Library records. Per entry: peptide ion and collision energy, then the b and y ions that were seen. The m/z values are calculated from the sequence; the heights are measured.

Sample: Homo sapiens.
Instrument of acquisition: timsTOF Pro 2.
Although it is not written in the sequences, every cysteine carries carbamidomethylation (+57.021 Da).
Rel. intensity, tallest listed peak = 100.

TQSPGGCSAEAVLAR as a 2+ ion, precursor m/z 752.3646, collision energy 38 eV
317.146,44 (b3+)
658.388,55 (y6+)
729.425,77 (y7+)
1033.510,74 (y10+)
1090.531,100 (y11+)
1187.584,83 (y12+)
1274.616,40 (y13+)

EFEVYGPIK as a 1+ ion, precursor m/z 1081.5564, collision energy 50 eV
277.118,63 (b2+)
357.250,100 (y3+)
414.271,63 (y4+)
577.334,67 (y5+)
676.403,42 (y6+)

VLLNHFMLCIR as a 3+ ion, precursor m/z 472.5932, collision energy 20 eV
288.203,25 (y2+)
326.244,19 (b3+)
448.234,39 (y3+)
488.746,31 (y7++)
545.768,54 (y8++)
561.318,43 (y4+)
577.346,30 (b5+)
602.310,100 (y9++)
658.852,78 (y10++)
692.358,24 (y5+)
724.414,18 (b6+)
839.427,32 (y6+)

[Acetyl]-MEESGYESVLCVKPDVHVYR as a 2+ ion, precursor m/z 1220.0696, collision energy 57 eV
432.144,82 (b3+)
519.176,59 (b4+)
574.310,81 (y4+)
576.197,69 (b5+)
673.378,100 (y5+)
885.458,50 (y7+)
955.335,48 (b8+)
1013.553,90 (y8+)
1272.652,49 (y10+)
1385.736,77 (y11+)

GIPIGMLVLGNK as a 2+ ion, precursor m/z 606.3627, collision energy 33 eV
268.166,25 (b3+)
431.261,36 (y4+)
643.414,40 (y6+)
774.454,25 (y7+)
831.476,100 (y8+)
944.560,27 (y9+)
951.570,33 (b10+)
1041.613,41 (y10+)

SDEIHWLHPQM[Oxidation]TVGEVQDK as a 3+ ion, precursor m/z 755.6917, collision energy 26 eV
384.669,50 (b6++)
441.211,52 (b7++)
558.267,45 (b9++)
575.774,69 (y10++)
692.830,78 (y12++)
749.372,44 (y13++)
768.331,100 (b6+)
881.415,37 (b7+)
1150.541,42 (y10+)
1384.653,57 (y12+)

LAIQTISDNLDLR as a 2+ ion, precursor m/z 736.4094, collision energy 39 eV
288.203,24 (y2+)
527.319,84 (b5+)
630.357,75 (y5+)
745.384,100 (y6+)
832.416,85 (y7+)
945.500,44 (y8+)
1046.548,56 (y9+)
1174.606,18 (y10+)

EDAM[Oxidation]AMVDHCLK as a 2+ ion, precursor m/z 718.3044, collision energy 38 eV
316.114,100 (b3+)
420.228,51 (y3+)
463.149,19 (b4+)
534.186,40 (b5+)
557.286,41 (y4+)
665.227,84 (b6+)
672.313,49 (y5+)
771.382,35 (y6+)
902.422,54 (y7+)
973.459,21 (y8+)
1289.496,35 (b11+)

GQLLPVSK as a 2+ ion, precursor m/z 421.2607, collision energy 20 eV
299.171,54 (b3+)
412.255,89 (b4+)
430.266,66 (y4+)
543.350,100 (y5+)
608.377,43 (b6+)
656.434,68 (y6+)
695.409,42 (b7+)

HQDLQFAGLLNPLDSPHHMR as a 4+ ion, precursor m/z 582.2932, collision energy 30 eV
266.125,23 (b2+)
306.159,22 (y2+)
381.152,19 (b3+)
440.198,42 (y7++)
443.218,35 (y3+)
449.214,22 (b8++)
494.236,22 (b4+)
496.740,23 (y8++)
545.267,100 (y9++)
580.277,25 (y4+)
602.288,43 (y10++)
622.294,60 (b5+)
658.830,34 (y11++)
677.330,43 (y5+)
743.883,41 (y13++)
764.362,45 (y6+)
769.363,42 (b6+)
779.401,20 (y14++)
840.400,22 (b7+)
852.936,26 (y15++)
879.389,82 (y7+)
897.421,64 (b8+)
992.473,11 (y8+)
1010.505,27 (b9+)
1089.526,39 (y9+)
1123.589,20 (b10+)
1203.569,33 (y10+)
1237.632,18 (b11+)

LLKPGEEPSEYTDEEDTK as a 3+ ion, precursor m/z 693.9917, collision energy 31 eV
227.175,54 (b2+)
355.270,55 (b3+)
368.653,54 (y6++)
419.177,54 (y7++)
492.230,49 (y4+)
500.709,31 (y8++)
509.345,29 (b5+)
540.782,41 (b10++)
621.273,40 (y5+)
638.387,88 (b6+)
657.273,100 (y11++)
736.300,47 (y6+)
767.430,47 (b7+)
837.347,51 (y7+)
859.394,51 (b15++)
863.352,28 (y15++)
927.400,54 (y16++)
951.515,13 (b9+)
1000.411,43 (y8+)
1080.557,30 (b10+)
1129.453,30 (y9+)
1216.485,26 (y10+)
1243.620,35 (b11+)
1313.538,35 (y11+)

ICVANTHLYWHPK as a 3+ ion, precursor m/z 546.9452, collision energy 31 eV
244.166,66 (y2+)
381.224,43 (y3+)
490.759,91 (y7++)
541.283,36 (y8++)
567.304,66 (y4+)
633.823,32 (y10++)
683.357,64 (y11++)
730.367,50 (y5+)
763.372,100 (y12++)
796.377,50 (b7+)
843.451,36 (y6+)
909.461,22 (b8+)
980.510,32 (y7+)

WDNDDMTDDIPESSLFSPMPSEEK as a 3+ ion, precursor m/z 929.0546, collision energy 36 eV
492.230,40 (y4+)
589.283,27 (y5+)
646.210,22 (b5+)
817.376,58 (y7+)
904.408,24 (y8+)
993.325,40 (b8+)
1051.476,100 (y9+)
1108.352,32 (b9+)
1221.436,35 (b10+)
1338.625,45 (y12+)